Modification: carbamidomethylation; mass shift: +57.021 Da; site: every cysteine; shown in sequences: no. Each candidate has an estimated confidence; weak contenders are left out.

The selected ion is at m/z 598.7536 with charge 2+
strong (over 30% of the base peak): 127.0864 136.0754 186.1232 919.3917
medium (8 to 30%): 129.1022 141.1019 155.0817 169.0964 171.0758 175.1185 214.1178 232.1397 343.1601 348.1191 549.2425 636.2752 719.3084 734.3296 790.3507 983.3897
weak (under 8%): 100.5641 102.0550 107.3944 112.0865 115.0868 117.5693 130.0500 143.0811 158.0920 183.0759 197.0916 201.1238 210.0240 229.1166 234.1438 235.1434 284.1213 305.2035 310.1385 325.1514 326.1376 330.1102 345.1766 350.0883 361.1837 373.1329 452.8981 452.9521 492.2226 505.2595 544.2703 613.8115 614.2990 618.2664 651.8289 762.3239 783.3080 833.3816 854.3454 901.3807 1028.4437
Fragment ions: 175.1185 = y1 +R; 232.1397 = y2 +G; 361.1837 = y3 +E; 492.2226 = y4 +M; 549.2425 = y5 +G; 636.2752 = y6 +S; 783.3080 = y7 +M(ox); 854.3454 = y8 +A; 983.3897 = y9 +E; 214.1178 = b2 +NV; 343.1601 = b3 +E; 158.0920 = y1-NH3; 618.2664 = y6-H2O; 719.3084 = y7-CH4SO; 790.3507 = y8-CH4SO; 919.3917 = y9-CH4SO; 197.0916 = b2-NH3; 325.1514 = b3-H2O; 326.1376 = b3-NH3; 186.1232 = a2; 201.1238 = internal VE-CO; 229.1166 = internal VE; 330.1102 = internal EAM(ox)-H2O; 348.1191 = internal EAM(ox); 102.0550 = immonium E; 112.0865 = immonium R-NH3
ID: NVEAM(ox)SGMEGR
Probability correct: 0.99
Modified residues: oxidation on M5; Monoisotopic mass: 1195.4962 Da; Matched intensity: 58%; Bond coverage: 9 of 10; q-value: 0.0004; Order not shown by the fragments: N1-V2

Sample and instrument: Biological source: Homo sapiens. Conditions of this sample: material: normal palmar fascia explant tissue; clinical group: normal (carpal tunnel surgery control). Protease: trypsin. Tandem mass spectra were obtained on Q Exactive.